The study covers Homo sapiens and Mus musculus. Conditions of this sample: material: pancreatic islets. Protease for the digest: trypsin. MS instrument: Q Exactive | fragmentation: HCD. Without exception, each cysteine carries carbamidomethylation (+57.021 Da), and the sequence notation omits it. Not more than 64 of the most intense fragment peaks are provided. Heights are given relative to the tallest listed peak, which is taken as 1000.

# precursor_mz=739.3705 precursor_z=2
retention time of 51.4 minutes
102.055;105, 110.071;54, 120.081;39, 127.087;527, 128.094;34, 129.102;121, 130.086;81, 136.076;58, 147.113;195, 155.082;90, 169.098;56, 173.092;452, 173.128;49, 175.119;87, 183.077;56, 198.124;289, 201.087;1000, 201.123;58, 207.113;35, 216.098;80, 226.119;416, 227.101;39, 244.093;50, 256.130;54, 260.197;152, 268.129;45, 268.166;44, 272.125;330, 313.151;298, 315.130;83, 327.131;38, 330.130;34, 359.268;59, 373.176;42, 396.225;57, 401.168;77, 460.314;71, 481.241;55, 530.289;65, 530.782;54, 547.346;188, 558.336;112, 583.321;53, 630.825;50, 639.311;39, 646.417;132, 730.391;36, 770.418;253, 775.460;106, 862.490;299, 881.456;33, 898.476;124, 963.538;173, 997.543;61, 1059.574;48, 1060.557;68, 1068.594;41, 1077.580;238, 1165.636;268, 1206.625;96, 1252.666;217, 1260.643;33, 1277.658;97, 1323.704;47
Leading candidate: AEAENTSEVSTVLK, 99%
Molecular formula: C61H104N16O26
Share of listed intensity explained: 57%
Bond coverage: 12 of 13
Neutral mass: 1476.726 Da
Order taken from the database: A1-E2
Marked peaks: 201.087 -> b2; 173.092 -> a2; 272.125 -> b3; 862.490 -> y8; 1077.580 -> y10; 147.113 -> y1; 547.346 -> y5; 963.538 -> y9; 260.197 -> y2; 646.417 -> y6; 129.102 -> y1-H2O; 775.460 -> y7; 102.055 -> immonium E; 1277.658 -> y12; 1206.625 -> y11; 315.130 -> internal-AEN; 130.086 -> y1-NH3; 216.098 -> internal-NT; 401.168 -> b4; 460.314 -> y4; 1060.557 -> y10-NH3; 530.289 -> y10-H2O++; 359.268 -> y3; 201.123 -> internal-TV; 183.077 -> b2-H2O; 530.782 -> y10-NH3++; 630.825 -> y12-NH3++; 244.093 -> internal-EN; 173.128 -> internal-TV-CO; 1059.574 -> y10-H2O; 373.176 -> a4; 330.130 -> internal-EAE; 1260.643 -> y12-NH3